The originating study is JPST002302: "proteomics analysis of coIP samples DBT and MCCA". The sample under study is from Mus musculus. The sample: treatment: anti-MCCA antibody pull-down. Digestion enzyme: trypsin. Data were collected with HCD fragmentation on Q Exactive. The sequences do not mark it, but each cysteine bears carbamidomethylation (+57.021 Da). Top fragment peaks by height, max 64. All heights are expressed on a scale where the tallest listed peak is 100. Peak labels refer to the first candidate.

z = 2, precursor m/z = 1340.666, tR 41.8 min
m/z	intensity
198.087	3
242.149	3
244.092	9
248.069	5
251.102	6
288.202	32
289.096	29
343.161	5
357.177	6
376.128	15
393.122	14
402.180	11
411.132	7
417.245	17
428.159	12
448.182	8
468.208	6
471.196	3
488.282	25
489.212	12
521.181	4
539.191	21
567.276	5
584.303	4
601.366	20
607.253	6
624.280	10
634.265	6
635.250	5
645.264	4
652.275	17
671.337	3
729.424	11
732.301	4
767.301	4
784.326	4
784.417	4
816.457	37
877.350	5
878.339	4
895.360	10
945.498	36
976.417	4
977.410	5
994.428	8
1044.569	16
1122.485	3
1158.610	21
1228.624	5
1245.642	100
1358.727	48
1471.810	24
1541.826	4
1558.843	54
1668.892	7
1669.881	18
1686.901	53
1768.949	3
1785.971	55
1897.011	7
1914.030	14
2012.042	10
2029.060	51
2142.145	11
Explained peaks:
internal QL	242.15
internal N[Deamidated]Q	244.09
internal SC	248.07
b2	251.10
y2	288.20
internal CQ	289.10
internal N[Deamidated]QV	343.16
internal QLN[Deamidated]	357.18
internal SCQ	376.13
b3-H2O	393.12
internal CQL	402.18
b3	411.13
y3	417.25
y4	488.28
internal SCQL	489.21
b4-H2O	521.18
b4	539.19
y5	601.37
a5	624.28
b5-H2O	634.27
b5-NH3	635.25
b5	652.28
y6	729.42
b6	767.30
y7	816.46
b7-H2O	877.35
b7-NH3	878.34
b7	895.36
y8	945.50
b8-H2O	976.42
b8-NH3	977.41
b8	994.43
y9	1044.57
b9	1122.49
y10	1158.61
y11-NH3	1228.62
y11	1245.64
y12	1358.73
y13	1471.81
y14-NH3	1541.83
y14	1558.84
y15-H2O	1668.89
y15-NH3	1669.88
y15	1686.90
y16-NH3	1768.95
y16	1785.97
y17-NH3	1897.01
y17	1914.03
y18-NH3	2012.04
y18	2029.06
y19	2142.15
Putative peptide: YSCQLN[Deamidated]QVQSLISNVESQLAEIR
ID confidence: 99%
Modified residues: deamidation on N6; Calculated mass: 2679.3174 Da; Matched intensity: 93%; Cleavages seen: 20 of 22; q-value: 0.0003; Observed mass: 2679.317 Da